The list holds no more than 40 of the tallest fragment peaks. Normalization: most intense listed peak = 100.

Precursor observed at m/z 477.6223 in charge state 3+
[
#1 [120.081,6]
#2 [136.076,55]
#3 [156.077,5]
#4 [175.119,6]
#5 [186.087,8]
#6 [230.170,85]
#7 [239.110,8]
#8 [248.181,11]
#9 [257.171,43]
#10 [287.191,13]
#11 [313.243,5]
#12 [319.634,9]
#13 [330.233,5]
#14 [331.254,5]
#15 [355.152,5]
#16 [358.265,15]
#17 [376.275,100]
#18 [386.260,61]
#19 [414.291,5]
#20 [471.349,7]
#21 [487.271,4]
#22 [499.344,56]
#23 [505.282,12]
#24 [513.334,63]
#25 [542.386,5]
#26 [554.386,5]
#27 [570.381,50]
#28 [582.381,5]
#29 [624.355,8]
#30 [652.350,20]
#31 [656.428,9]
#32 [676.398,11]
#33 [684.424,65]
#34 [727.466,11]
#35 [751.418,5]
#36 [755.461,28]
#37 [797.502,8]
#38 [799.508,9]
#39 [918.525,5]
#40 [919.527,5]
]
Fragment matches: 136.076 = imm. Y, 186.087 = int(AN), 230.170 = whole tag, 257.171 = y2++, 287.191 = b1+, 358.265 = a2+, 376.275 = y1+, 386.260 = b2+, 471.349 = a3+, 499.344 = b3+, 513.334 = y2+, 542.386 = a4+, 570.381 = b4+, 656.428 = a5+, 676.398 = y3+, 684.424 = b5+, 727.466 = a6+, 755.461 = b6+, 918.525 = b7+, 919.527 = b7+ iso1
Putative peptide: (+229.16)-GVLANAYHK(+229.16), confident
Modified residues: a TMT 6/10/11-plex tag on the N-terminus and a TMT 6/10/11-plex tag on K9
Elemental formula: C60[13C]8H109N15[15N]2O16
Backbone bonds with an ion: 8 of 8
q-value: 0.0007
Protein's organism: Drosophila melanogaster

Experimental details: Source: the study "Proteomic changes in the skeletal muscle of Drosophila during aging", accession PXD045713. In terms of species, the sample is from Drosophila melanogaster. Recorded for this sample: run type: fraction series; strain: w1118; material: thorax (skeletal muscle), male; mixed conditions: age 1 week and 8 weeks; fraction: 7. The enzyme used for digestion was trypsin. Recorded with HCD fragmentation (instrument: Orbitrap Fusion).